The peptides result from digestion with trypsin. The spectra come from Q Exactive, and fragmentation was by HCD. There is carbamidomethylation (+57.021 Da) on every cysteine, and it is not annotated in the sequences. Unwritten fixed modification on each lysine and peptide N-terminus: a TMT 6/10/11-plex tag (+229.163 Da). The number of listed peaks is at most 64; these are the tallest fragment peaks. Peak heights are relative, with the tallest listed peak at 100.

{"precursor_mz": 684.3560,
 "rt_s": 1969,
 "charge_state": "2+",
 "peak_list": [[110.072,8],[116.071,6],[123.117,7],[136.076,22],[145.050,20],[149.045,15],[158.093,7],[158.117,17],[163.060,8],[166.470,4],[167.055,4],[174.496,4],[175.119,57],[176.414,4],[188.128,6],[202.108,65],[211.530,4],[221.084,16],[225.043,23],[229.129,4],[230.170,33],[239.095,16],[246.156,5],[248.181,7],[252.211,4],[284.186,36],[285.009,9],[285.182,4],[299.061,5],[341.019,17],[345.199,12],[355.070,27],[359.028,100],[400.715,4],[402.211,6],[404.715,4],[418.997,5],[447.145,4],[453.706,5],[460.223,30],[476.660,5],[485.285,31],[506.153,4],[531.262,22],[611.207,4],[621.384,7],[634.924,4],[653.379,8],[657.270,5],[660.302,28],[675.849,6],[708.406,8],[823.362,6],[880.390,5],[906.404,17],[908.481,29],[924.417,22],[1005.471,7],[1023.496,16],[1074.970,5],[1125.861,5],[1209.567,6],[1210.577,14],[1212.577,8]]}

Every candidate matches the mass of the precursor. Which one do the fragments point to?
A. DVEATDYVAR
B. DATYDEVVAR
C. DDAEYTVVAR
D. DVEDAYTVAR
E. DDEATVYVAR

Option: C; peptide: DDAEYTVVAR. b and y ions matched in the spectrum: 4 for A, 5 for B, 11 for C, 4 for D and 8 for E.

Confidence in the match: near certain
Peak annotations:
136.08	immonium Y
158.09	y1-NH3
175.12	y1
229.13	y2-NH3
230.17	intact tag
246.16	y2
345.20	b1
460.22	b2
531.26	b3
660.30	b4
675.85	parent-NH3++
708.41	y6
823.36	b5
906.40	b6-H2O
908.48	y8
924.42	b6
1005.47	b7-H2O
1023.50	b7